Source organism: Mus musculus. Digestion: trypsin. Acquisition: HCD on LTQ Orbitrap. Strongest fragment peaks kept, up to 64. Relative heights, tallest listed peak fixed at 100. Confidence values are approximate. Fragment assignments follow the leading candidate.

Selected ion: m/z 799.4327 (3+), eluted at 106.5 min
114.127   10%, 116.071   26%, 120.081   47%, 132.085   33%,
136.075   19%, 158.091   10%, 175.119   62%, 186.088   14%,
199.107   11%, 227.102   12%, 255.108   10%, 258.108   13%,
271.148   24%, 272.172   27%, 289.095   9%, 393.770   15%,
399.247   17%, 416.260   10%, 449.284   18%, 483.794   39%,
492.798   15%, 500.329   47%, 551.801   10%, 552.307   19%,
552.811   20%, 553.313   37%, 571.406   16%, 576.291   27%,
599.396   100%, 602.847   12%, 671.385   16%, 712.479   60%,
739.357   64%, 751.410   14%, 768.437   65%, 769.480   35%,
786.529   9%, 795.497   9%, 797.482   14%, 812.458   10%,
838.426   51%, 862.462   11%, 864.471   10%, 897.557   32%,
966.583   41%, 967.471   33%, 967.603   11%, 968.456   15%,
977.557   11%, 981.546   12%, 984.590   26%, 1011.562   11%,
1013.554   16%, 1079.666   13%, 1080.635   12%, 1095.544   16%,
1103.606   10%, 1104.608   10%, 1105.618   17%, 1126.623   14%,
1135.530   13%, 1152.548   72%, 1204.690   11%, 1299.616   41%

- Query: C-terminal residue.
  R, arginine.

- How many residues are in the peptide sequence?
  20 residues long.

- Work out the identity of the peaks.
  120.081 imm. F
132.085 a1
136.075 imm. Y
158.091 y1-NH3
175.119 y1
186.088 internal GQ
258.108 internal QE
289.095 internal C[Carbamidomethyl]Q
416.260 y3
449.284 b8++
483.794 b9-H2O++
492.798 b9++
500.329 b4
576.291 y4
599.396 b5
712.479 b6
739.357 y5
838.426 y6
897.557 b8
966.583 b9-H2O
967.471 y7
984.590 b9
1079.666 b10-H2O
1135.530 y9-NH3
1152.548 y9
1299.616 y10

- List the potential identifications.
    [Dimethyl]-MK[Dimethyl]IAVIGQSLFGQEVYC[Carbamidomethyl]QLR	fairly confident, 90%

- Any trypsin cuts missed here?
  No site was missed.

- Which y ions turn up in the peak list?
  y1, y3, y4, y5, y6, y7, y9 and y10.